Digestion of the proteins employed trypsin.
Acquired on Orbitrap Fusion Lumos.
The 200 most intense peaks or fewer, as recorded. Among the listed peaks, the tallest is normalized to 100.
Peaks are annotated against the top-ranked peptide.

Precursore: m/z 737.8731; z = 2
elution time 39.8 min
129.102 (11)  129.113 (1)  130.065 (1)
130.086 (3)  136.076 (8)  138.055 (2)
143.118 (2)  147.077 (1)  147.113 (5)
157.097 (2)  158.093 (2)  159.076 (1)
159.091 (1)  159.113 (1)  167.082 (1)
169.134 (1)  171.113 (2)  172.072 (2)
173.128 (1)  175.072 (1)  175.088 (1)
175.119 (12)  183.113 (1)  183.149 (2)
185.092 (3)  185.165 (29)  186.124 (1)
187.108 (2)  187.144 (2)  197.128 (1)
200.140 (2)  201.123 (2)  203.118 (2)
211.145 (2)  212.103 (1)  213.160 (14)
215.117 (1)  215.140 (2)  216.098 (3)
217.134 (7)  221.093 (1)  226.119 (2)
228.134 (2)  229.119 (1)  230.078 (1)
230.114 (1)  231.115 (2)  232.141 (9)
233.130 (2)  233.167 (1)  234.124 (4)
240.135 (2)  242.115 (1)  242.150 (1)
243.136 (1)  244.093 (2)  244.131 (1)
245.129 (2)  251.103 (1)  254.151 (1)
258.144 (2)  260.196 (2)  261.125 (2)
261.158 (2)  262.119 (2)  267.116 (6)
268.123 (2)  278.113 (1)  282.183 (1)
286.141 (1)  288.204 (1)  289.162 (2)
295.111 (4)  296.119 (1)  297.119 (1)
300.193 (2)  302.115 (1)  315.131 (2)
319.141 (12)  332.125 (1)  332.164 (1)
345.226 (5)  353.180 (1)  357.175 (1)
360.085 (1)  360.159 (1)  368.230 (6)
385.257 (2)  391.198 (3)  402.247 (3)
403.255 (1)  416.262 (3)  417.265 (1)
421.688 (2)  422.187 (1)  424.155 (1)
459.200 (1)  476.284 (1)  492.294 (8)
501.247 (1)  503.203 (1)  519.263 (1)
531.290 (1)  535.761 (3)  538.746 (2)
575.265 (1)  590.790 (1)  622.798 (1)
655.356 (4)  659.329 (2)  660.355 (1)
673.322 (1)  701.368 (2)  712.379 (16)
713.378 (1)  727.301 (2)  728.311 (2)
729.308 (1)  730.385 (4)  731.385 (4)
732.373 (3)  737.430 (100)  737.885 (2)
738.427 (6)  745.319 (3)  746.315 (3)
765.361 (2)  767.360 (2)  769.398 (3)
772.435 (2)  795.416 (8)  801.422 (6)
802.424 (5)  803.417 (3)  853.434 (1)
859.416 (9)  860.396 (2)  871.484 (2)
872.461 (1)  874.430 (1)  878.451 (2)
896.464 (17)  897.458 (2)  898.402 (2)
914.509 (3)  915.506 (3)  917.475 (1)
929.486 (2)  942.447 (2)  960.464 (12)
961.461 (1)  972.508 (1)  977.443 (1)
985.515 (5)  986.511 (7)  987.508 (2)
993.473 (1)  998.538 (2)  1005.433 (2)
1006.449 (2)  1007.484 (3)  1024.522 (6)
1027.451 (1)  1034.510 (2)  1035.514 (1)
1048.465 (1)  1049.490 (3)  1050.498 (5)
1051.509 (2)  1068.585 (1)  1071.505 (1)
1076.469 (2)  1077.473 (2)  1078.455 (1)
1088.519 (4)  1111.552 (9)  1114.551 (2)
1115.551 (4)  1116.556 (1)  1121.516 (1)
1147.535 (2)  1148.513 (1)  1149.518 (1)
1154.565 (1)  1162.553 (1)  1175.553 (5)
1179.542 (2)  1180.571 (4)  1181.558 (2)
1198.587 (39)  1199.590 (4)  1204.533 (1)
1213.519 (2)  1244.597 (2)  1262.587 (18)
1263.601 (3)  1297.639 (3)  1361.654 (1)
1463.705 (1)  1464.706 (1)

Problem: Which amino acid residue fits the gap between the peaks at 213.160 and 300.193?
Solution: Observed difference: 87.033. Matching residue: serine (S). Residue mass: 87.032.

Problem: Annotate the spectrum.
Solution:
* 129.113 = imm R
* 136.076 = imm Y
* 158.093 = y_1-NH3
* 175.119 = y_1
* 185.165 = a_2
* 213.160 = b_2
* 215.117 = y_2-NH3
* 232.141 = y_2
* 282.183 = b_3-H2O
* 300.193 = b_3
* 345.226 = y_3
* 492.294 = y_4
* 535.761 = y_9-H2O++
* 622.798 = y_11-H2O++
* 655.356 = y_5
* 712.379 = y_6
* 713.378 = y_6 iso1
* 795.416 = y_7-CH4SO
* 859.416 = y_7
* 896.464 = y_8-CH4SO
* 942.447 = y_8-H2O
* 960.464 = y_8
* 961.461 = y_8 iso1
* 1024.522 = y_9-CH4SO
* 1088.519 = y_9
* 1111.552 = y_10-CH4SO
* 1175.553 = y_10
* 1198.587 = y_11-CH4SO
* 1199.590 = y_11-CH4SO iso1
* 1262.587 = y_11
* 1263.601 = y_11 iso1
* 1361.654 = y_12

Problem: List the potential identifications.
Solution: IVSSQTM(+15.99)GYFLGR (secure)
Likely co-fragmented peptide: ADRDEASPYAAM(+15.99)LAAQDVAAR (3+, m/z 736.68): y_4 416.262, y_5 531.290, y_7 730.385, y_8 801.422, y_9 914.509, b_9 1005.433, b_10 1076.469